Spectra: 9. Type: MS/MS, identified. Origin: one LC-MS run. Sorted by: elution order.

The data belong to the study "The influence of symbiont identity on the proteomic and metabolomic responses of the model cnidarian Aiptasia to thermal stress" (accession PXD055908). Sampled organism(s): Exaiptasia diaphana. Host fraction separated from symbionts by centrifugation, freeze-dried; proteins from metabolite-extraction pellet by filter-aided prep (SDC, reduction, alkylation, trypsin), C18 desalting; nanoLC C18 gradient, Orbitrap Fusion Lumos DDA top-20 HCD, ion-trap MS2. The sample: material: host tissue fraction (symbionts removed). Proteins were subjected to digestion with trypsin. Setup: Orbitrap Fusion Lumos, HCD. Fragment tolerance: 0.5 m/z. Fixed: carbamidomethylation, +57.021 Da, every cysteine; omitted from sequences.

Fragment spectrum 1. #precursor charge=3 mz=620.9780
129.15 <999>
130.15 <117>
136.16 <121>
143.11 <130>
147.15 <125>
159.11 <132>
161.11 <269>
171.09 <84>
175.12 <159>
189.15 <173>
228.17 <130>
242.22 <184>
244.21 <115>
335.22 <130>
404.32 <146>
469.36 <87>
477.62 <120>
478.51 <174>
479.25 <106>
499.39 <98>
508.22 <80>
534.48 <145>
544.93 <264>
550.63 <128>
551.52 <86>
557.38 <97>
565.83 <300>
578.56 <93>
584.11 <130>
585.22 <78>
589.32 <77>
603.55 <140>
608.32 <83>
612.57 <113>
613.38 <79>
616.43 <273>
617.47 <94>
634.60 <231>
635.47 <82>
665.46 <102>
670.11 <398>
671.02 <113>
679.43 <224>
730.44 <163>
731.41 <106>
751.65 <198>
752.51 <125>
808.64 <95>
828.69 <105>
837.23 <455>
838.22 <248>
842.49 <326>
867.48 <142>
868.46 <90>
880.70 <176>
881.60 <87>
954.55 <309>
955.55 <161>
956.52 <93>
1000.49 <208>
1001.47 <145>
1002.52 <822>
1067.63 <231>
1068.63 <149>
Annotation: imm(Y) 136.16 | a2+ 161.11 | b2-H2O+ 171.09 | y1+ 175.12 | b2+ 189.15 | b3-H2O+ 228.17 | y3+ 404.32 | y9++ 534.48 | b11++ 565.83 | y10++ 584.11 | y5+ 616.43 | y5+ isotope 617.47 | y11++ 634.60 | y12++ 670.11 | y6+ 730.44 | y13++ 751.65 | y14++ 808.64 | y15++ 837.23 | y7+ 867.48 | y7+ isotope 868.46 | y16++ 880.70 | y8+ 954.55 | y8+ isotope 955.55 | y9+ 1067.63 | y9+ isotope 1068.63
Best hit: TSGNYATVISHNPDTKR, secure, 99%
From protein: Large ribosomal subunit protein uL2 (A0A913X1K5)

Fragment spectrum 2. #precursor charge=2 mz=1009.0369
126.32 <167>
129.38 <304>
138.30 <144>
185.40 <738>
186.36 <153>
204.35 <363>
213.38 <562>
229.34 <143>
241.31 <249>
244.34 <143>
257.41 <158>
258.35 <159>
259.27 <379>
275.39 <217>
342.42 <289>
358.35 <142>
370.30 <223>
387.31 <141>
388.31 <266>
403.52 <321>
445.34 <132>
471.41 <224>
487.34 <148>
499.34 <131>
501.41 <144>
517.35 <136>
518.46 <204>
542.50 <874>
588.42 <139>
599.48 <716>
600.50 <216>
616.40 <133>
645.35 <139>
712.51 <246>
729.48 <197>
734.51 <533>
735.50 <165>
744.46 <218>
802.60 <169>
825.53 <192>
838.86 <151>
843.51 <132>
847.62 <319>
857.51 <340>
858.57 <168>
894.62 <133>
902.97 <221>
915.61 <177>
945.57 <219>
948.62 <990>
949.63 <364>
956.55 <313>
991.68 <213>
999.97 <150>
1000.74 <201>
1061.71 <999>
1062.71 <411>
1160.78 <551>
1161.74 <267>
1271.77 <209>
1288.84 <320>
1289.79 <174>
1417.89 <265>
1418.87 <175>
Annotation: a2+ 185.40 | b2+ 213.38 | y2-NH3+ 258.35 | y2+ 275.39 | b3+ 342.42 | y3+ 403.52 | b4+ 471.41 | y4-NH3+ 501.41 | y4+ 518.46 | b6+ 729.48 | y6+ 734.51 | y6+ isotope 735.50 | y7+ 847.62 | b7+ 857.51 | b7+ isotope 858.57 | y15++ 902.97 | y8+ 948.62 | y8+ isotope 949.63 | b8+ 956.55 | parent-H2O++ 999.97 | y9+ 1061.71 | y9+ isotope 1062.71 | y10+ 1160.78 | y10+ isotope 1161.74 | y11+ 1288.84 | y11+ isotope 1289.79 | y12+ 1417.89 | y12+ isotope 1418.87
Best hit: IVEEEEQVITLSEDKKK, secure, 99%
From protein: Uncharacterized protein (A0A913XA20)

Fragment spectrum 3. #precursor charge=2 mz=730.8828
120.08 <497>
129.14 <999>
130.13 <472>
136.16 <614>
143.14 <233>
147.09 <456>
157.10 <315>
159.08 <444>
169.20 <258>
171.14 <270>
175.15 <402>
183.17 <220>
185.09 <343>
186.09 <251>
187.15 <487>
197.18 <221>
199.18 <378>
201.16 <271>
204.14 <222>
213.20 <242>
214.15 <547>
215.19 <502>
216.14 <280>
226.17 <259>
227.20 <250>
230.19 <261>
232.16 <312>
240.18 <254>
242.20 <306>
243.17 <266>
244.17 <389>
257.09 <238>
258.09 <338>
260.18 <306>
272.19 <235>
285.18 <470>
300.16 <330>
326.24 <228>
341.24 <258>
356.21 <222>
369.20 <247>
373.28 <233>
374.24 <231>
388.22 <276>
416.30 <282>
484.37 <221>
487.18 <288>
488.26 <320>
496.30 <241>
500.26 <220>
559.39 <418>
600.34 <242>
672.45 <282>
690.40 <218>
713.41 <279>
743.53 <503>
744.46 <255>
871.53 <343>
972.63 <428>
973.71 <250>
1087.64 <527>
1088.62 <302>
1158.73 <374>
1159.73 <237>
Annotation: y1-H2O+ 129.14 | y1+ 147.09 | a3+ 204.14 | b3-H2O+ 214.15 | b3+ 232.16 | y2-H2O+ 242.20 | y2+ 260.18 | b4-H2O+ 285.18 | b5-H2O+ 356.21 | y3+ 373.28 | b5+ 374.24 | y4+ 488.26 | y5+ 559.39 | y6+ 672.45 | y7+ 743.53 | y7+ isotope 744.46 | y8+ 871.53 | y9+ 972.63 | y9+ isotope 973.71 | y10+ 1087.64 | y11+ 1158.73 | y11+ isotope 1159.73
Best hit: SGSAADTQAIADIIK, secure, 99%
From protein: Proteasome subunit beta (A0A913Y2R5)

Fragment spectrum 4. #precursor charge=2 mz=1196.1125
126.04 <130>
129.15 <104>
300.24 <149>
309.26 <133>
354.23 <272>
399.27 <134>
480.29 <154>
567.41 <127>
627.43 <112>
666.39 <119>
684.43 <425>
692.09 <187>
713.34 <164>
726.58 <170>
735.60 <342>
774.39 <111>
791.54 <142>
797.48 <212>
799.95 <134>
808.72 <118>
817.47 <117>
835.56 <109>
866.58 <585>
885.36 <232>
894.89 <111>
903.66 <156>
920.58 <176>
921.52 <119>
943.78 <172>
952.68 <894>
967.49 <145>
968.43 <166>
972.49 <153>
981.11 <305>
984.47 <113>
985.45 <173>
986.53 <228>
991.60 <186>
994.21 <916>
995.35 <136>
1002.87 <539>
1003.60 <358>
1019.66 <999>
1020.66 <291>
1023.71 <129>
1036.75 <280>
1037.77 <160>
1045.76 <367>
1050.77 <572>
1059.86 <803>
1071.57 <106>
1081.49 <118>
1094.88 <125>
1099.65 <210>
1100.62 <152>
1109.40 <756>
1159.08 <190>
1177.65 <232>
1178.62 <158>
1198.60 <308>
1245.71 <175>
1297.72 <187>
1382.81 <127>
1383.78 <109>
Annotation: b4+ 354.23 | b13++ 692.09 | b14++ 735.60 | b8-NH3+ 774.39 | b8+ 791.54 | b16++ 866.58 | b9-NH3+ 903.66 | b9+ 920.58 | b9+ isotope 921.52 | b18++ 952.68 | a10+ 991.60 | b10+ 1019.66 | b10+ isotope 1020.66 | b20++ 1059.86 | b11-NH3+ 1099.65 | b11-NH3+ isotope 1100.62 | b21++ 1109.40 | b12+ 1245.71 | b13+ 1382.81 | b13+ isotope 1383.78
Best hit: KGPAPLNLEVPEHSFDGDTLVVG, secure, 99%
From protein: Cytochrome b-c1 complex subunit Rieske, mitochondrial (A0A913X283)

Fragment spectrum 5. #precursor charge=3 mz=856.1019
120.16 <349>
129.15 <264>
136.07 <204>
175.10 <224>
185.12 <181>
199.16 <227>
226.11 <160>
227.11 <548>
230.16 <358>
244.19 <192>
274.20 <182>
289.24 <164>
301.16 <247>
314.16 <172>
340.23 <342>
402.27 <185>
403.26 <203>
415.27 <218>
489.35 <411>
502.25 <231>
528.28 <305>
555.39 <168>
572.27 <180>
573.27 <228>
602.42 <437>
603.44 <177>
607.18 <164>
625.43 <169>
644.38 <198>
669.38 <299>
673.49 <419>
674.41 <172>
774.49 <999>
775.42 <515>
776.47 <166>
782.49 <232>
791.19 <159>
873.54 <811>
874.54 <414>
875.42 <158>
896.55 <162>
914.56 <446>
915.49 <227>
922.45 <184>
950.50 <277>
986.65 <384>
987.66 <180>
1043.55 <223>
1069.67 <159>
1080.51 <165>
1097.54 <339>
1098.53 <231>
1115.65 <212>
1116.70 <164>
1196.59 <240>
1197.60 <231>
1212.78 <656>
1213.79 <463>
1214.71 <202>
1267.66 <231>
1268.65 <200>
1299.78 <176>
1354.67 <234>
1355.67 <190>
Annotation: imm(F) 120.16 | y1+ 175.10 | b2+ 230.16 | y3+ 289.24 | b3+ 301.16 | y4+ 402.27 | b4+ 415.27 | y5+ 489.35 | y6+ 602.42 | y6+ isotope 603.44 | y12++ 607.18 | b12-H2O++ 625.43 | y7+ 673.49 | y7+ isotope 674.41 | y8+ 774.49 | y8+ isotope 775.42 | b15++ 791.19 | y9+ 873.54 | y9+ isotope 874.54 | a9+ 922.45 | b9+ 950.50 | y10+ 986.65 | y10+ isotope 987.66 | b10-NH3+ 1080.51 | b10+ 1097.54 | b10+ isotope 1098.53 | y11+ 1115.65 | y11+ isotope 1116.70 | b11+ 1196.59 | y12+ 1212.78 | y12+ isotope 1213.79 | b12+ 1267.66 | b12+ isotope 1268.65 | y13+ 1299.78 | b13+ 1354.67 | b13+ isotope 1355.67
Best hit: NDANPETHAFVASPEIVTALSIGGR, secure, 99%
From protein: Aconitate hydratase, mitochondrial (A0A913X5C2)

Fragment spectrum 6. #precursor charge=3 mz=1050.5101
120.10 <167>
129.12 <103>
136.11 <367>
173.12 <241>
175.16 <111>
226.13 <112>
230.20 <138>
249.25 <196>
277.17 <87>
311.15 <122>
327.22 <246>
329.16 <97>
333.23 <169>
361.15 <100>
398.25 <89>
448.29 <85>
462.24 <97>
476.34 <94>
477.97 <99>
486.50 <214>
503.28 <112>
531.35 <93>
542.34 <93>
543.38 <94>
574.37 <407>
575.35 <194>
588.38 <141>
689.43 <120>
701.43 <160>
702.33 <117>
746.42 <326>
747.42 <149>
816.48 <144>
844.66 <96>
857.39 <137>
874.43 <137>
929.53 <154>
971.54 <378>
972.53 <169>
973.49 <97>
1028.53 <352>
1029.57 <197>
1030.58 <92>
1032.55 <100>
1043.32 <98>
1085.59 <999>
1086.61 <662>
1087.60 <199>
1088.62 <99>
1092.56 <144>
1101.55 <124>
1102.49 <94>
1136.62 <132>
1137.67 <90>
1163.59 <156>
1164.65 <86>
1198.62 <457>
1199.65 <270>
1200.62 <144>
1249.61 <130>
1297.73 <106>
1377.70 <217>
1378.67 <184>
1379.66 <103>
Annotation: imm(F) 120.10 | imm(Y) 136.11 | y1+ 175.16 | a2+ 249.25 | b2+ 277.17 | y3+ 333.23 | y10++ 486.50 | y5+ or b4-H2O+ 503.28 | y12++ 543.38 | y6+ 574.37 | y6+ isotope 575.35 | y7+ 689.43 | y8+ 746.42 | y8+ isotope 747.42 | b15-H2O++ 844.66 | y9+ 874.43 | y10+ 971.54 | y10+ isotope 972.53 | y11+ 1028.53 | y11+ isotope 1029.57 | y12+ 1085.59 | y12+ isotope 1086.61 | b9+ 1136.62 | b9+ isotope 1137.67 | y13+ 1198.62 | y13+ isotope 1199.65 | b10+ 1249.61 | y14+ 1297.73 | b11+ 1377.70 | b11+ isotope 1378.67
Best hit: YLDEDTVYHLQPSGSFVIGGPQGDAGLTGR, secure, 99%
From protein: methionine adenosyltransferase (A0A913XAI4)

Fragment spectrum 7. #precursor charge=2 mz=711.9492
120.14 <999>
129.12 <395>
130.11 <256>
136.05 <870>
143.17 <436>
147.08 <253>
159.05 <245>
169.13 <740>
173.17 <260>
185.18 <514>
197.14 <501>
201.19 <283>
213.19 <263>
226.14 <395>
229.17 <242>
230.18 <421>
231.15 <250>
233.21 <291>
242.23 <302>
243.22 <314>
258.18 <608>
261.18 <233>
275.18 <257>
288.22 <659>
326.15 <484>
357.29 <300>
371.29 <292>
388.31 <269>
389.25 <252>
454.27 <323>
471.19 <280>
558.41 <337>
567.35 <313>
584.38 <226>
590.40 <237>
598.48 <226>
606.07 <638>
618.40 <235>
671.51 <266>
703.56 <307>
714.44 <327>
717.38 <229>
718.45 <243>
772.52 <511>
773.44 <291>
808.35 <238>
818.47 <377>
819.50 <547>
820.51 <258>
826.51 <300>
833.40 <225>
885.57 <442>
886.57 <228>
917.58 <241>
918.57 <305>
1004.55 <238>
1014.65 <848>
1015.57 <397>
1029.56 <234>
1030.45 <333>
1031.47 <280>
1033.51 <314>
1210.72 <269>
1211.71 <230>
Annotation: y1-H2O+ 129.12 | y1+ 147.08 | a2+ 185.18 | b2+ 213.19 | y2+ 275.18 | y3-NH3+ 371.29 | y3+ 388.31 | y5+ 558.41 | y11++ 606.07 | y6+ 671.51 | y7+ 772.52 | y7+ isotope 773.44 | y8+ 885.57 | y8+ isotope 886.57 | y9+ 1014.65 | y9+ isotope 1015.57 | y11+ 1210.72 | y11+ isotope 1211.71
Best hit: IVPVEITIGLLQK, secure, 99%
From protein: UMP-CMP kinase (A0A913X6S0)

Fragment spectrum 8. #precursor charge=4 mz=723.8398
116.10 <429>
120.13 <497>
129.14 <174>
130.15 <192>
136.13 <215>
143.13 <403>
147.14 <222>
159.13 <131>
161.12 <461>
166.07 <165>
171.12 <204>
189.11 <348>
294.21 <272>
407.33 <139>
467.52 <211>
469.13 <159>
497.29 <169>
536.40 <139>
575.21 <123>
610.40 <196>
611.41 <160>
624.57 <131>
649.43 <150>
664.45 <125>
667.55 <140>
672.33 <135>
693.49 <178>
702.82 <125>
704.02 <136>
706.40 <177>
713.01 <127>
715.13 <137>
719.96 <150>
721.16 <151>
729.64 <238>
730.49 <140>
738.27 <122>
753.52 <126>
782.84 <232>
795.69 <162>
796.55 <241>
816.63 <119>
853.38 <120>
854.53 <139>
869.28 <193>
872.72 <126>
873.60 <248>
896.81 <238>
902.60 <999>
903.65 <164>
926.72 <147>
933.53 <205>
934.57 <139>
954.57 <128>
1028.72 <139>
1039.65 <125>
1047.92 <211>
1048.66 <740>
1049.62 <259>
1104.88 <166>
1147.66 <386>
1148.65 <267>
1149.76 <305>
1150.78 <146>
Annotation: imm(F) 120.13 | y1-H2O+ 129.14 | y1-NH3+ 130.15 | y1+ 147.14 | a2+ 161.12 | b2-H2O+ 171.12 | b2+ 189.11 | y2+ 294.21 | y3+ 407.33 | y7++ 467.52 | y4+ 536.40 | y5+ 649.43 | y13++ 795.69 | y6+ 796.55 | y14++ 869.28 | b17++ 873.60 | y15++ 926.72 | y7+ 933.53 | y7+ isotope 934.57 | y18++ 1047.92 | y8+ 1048.66 | y8+ isotope 1049.62 | y19++ 1104.88 | y9+ 1147.66 | y9+ isotope 1148.65
Best hit: STSGNTHLGGEDFDNNVVDHFIELFK, secure, 99%
From protein: Heat shock protein 70 (A0A913Y9W6)

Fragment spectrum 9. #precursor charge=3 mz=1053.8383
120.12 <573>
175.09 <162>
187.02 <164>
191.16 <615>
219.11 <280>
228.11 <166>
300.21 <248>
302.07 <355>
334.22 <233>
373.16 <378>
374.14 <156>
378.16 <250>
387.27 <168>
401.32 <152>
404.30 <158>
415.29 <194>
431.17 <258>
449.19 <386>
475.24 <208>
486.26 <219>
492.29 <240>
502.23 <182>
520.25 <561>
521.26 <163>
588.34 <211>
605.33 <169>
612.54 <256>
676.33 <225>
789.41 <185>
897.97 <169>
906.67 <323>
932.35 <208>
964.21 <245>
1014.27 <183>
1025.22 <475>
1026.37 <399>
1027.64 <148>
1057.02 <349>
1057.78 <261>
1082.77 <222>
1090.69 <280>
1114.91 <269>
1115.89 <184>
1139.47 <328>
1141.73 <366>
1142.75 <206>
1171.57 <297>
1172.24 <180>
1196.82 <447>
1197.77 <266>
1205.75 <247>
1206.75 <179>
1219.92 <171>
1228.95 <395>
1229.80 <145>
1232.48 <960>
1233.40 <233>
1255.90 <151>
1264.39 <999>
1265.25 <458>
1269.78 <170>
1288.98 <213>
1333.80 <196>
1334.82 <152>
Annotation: imm(F) 120.12 | y1+ 175.09 | a2+ 191.16 | b2+ 219.11 | b3+ 334.22 | y3+ 401.32 | b4-H2O+ 431.17 | b4+ 449.19 | b5-H2O+ or y8++ 502.23 | b5+ 520.25 | b5+ isotope 521.26 | y6+ 789.41 | y15++ 906.67 | b9+ 932.35 | y16++ 964.21 | y18++ 1057.02 | y9+ 1090.69 | y19++ 1114.91 | y20++ 1171.57 | y10+ 1205.75 | y10+ isotope 1206.75 | y21++ 1228.95 | y22++ 1264.39 | y11+ 1333.80 | y11+ isotope 1334.82
Best hit: AFDDAIADLDSVDEEGYKDSTLIM(ox)QLLR, secure, 99%